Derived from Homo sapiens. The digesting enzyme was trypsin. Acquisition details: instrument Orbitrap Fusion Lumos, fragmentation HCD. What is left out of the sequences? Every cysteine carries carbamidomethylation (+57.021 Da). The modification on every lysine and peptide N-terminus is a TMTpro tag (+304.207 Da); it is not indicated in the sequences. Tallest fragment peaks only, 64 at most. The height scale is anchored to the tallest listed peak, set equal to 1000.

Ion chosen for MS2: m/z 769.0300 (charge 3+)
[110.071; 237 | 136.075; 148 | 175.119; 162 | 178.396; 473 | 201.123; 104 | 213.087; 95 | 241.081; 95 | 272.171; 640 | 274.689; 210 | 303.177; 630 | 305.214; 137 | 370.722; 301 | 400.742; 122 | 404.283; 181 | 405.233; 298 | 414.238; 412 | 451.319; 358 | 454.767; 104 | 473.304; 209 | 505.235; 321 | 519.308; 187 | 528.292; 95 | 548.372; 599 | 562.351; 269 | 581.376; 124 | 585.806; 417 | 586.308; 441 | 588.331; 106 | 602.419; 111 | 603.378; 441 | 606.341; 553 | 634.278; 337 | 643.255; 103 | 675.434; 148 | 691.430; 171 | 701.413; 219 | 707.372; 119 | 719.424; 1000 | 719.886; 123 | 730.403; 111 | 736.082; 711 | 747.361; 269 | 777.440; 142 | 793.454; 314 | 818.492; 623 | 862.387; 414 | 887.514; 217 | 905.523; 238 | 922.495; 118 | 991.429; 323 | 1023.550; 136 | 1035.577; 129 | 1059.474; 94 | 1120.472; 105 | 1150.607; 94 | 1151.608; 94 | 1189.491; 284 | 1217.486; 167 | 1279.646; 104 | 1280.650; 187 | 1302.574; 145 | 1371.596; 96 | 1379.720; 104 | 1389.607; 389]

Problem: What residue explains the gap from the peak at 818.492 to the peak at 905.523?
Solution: A difference of 87.031 is observed; it matches serine (S), residue mass 87.032.

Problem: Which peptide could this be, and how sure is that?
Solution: VDSLVSLS[+79.9663]EEDLESDQR
Est. probability: 99%

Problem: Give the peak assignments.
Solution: 719.424 [b4], 303.177 [y2], 818.492 [b5], 606.341 [b3], 862.387 [y7], 1389.607 [y12-H3PO4], 634.278 [y5], 991.429 [y8], 505.235 [y4], 1189.491 [y10-H3PO4], 747.361 [y6], 905.523 [b6], 701.413 [b4-H2O], 887.514 [b6-H2O], 519.308 [b2], 404.283 [b1], 691.430 [a4], 175.119 [y1], 1302.574 [y11-H3PO4], 305.214 [whole tag], 588.331 [b3-H2O], 1120.472 [y9], 201.123 [internal SL]